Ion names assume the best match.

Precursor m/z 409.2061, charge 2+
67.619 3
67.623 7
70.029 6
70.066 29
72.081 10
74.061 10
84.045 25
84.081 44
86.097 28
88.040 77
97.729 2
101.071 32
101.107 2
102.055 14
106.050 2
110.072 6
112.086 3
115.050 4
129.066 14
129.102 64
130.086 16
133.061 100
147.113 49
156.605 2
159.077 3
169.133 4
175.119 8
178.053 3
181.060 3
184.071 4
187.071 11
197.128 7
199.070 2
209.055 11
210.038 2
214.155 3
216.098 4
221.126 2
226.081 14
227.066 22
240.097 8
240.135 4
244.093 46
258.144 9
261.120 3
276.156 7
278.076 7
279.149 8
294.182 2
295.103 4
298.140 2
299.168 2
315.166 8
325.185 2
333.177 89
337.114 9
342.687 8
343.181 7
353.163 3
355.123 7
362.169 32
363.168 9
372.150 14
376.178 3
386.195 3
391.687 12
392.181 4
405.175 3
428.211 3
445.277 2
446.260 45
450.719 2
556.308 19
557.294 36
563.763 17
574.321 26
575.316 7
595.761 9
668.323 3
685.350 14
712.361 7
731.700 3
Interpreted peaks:
* 147.11 = y1
* 276.16 = y2
* 333.18 = y3
* 446.26 = y4
* 574.32 = y5
* 244.09 = b2
* 372.15 = b3
* 129.10 = y1-H2O
* 130.09 = y1-NH3
* 258.14 = y2-H2O
* 315.17 = y3-H2O
* 556.31 = y5-H2O
* 557.29 = y5-NH3
* 279.15 = y5-NH3²⁺
* 685.35 = y6-NH3
* 342.69 = y6-H2O²⁺
* 343.18 = y6-NH3²⁺
* 226.08 = b2-H2O
* 227.07 = b2-NH3
* 355.12 = b3-NH3
* 88.04 = a1
* 216.10 = a2
* 159.08 = int(GE-CO)
* 187.07 = int(GE)
* 428.21 = int(QIGE)
* 84.05 = imm. E-H2O
* 84.08 = imm. K-NH3
* 86.10 = imm. L/I
* 101.07 = imm. Q
* 101.11 = imm. K
* 102.06 = imm. E
Putative peptide: DQQIGEK
Certainty: high
PTMs: none
Calculated mass: 816.3977 Da
Matched intensity: 65%
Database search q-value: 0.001
Organism: Homo sapiens
Observed mass: 816.398 Da

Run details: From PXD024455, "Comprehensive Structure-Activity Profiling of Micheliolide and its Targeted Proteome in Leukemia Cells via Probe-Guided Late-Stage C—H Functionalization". Sampled organism(s): Homo sapiens. The sample: strain: M9-ENL1; material: cell lysate; extract: neutravidin pull-down with biotinylated micheliolide probe. Enzyme: trypsin. These are HCD spectra acquired on Q Exactive Plus.